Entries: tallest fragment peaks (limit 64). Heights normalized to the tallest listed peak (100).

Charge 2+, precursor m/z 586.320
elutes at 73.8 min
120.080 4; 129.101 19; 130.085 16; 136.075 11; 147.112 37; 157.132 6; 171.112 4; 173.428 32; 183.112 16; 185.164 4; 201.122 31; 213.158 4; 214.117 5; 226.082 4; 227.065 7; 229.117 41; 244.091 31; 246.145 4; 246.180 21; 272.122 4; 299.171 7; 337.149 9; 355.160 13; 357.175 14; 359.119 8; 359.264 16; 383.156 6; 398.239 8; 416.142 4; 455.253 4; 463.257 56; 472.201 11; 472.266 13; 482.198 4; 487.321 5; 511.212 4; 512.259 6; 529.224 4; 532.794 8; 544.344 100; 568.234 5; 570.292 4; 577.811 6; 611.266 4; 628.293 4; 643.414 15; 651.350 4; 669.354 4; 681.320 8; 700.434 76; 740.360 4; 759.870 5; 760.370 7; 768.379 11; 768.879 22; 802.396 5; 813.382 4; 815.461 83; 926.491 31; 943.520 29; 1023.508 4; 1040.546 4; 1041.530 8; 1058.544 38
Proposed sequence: LDQDGVGQLVK
Match confidence: very strong
Other contenders: none in contention
Modifications: none
Molecular formula: C50H86N14O18
Calculated mass: 1170.6245 Da
Matched intensity: 77%
Bonds covered: 10 of 10
Source protein: Pyruvate, phosphate dikinase (ppdK, A0A3E2VQK9)
Residues: 805-815
Observed mass: 1170.625 Da
Peak assignments:
y(1): 147.112
y(2): 246.180
y(3): 359.264
y(4): 487.321
y(5): 544.344
y(6): 643.414
y(7): 700.434
y(8): 815.461
y(9): 943.520
y(9)++: 472.266
y(10): 1058.544
b(2): 229.117
b(3): 357.175
b(4): 472.201
b(5): 529.224
b(6): 628.293
b(8): 813.382
y(1)-H2O: 129.101
y(1)-NH3: 130.085
y(9)-NH3: 926.491
y(9)-H2O++: 463.257
y(10)-H2O: 1040.546
y(10)-NH3: 1041.530
b(5)-H2O: 511.212
b(6)-NH3: 611.266
a(2): 201.122
precursor-NH3++: 577.811
LV-CO internal: 185.164
LV internal: 213.158
GVG internal: 214.117
DQ internal: 244.091
DGV internal: 272.122
GQL internal: 299.171
DQD internal: 359.119
VGQL internal: 398.239
DQDG internal: 416.142

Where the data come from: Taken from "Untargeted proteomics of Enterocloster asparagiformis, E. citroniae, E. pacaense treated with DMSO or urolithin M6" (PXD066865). Sample details: material: cell lysate; treatment: vehicle (DMSO); time: 4 h. Protein digestion was performed with trypsin. Mass spectrometer used: Orbitrap Fusion.